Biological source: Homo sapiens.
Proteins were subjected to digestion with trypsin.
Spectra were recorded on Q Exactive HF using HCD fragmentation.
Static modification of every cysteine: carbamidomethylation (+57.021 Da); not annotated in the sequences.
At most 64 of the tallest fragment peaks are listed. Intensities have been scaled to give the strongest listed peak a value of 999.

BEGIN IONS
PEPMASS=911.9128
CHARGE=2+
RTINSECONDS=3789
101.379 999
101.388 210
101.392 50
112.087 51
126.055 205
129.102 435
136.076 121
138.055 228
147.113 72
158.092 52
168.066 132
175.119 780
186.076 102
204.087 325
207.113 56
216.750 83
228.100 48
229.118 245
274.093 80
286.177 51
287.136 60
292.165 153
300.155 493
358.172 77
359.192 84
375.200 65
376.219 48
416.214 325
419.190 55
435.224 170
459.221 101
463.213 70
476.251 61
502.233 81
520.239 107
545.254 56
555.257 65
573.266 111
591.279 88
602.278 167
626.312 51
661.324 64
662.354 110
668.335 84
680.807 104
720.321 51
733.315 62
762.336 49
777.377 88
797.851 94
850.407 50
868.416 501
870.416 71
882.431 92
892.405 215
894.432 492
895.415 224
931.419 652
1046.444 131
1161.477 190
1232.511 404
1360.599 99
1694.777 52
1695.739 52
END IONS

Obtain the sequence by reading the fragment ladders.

The neutral mass is 1821.811 Da for the 2+ precursor at m/z 911.9128.

From a start of water plus a proton (19.018), the y ions read from the C-terminal end:
y1 147.113: +128.095 = K
y3 359.192: +212.079 = a gap consistent with D + P
y4 416.214: +57.022 = G
y5 545.254: +129.040 = E
y6 602.278: +57.024 = G
y7 733.315: +131.037 = M
y9 931.419: +198.104 = a gap consistent with P + T
y10 1046.444: +115.025 = D
y11 1161.477: +115.033 = D
y12 1232.511: +71.034 = A
y13 1360.599: +128.088 = K
MH+ minus the last y ion: 462.22 = a gap of unknown composition

b fragments, read from the N-terminus, starting with one proton (1.007):
b2 229.118: +228.111 = a gap consistent with D + L/I, or E + V, or M + P
b3 300.155: +71.037 = A
b4 463.213: +163.058 = Y
b6 662.354: +199.141 = a gap consistent with A + K
b7 777.377: +115.023 = D
b8 892.405: +115.028 = D

Sequence with mass gaps: <228.111>AYKADD<198.104>MGEG<212.079>K.

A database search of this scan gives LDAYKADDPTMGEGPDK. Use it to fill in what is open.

LD weighs 228.111, for the gap of 228.111.
PT weighs 198.100, for the gap of 198.104.
PD weighs 212.080, for the gap of 212.079.
Calculated mass 1821.809 Da; observed 1821.811 Da.

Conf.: 99%
What each peak is:
129.102 → y1-H2O+
136.076 → immonium Y
147.113 → y1+
229.118 → b2+
300.155 → b3+
359.192 → y3+
416.214 → y4+
435.224 → a4+
463.213 → b4+
545.254 → y5+
602.278 → y6+
662.354 → b6+
680.807 → y13++
733.315 → y7+
762.336 → y14++
777.377 → b7+
797.851 → y15++
892.405 → b8+
931.419 → y9+
1046.444 → y10+
1161.477 → y11+
1232.511 → y12+
1360.599 → y13+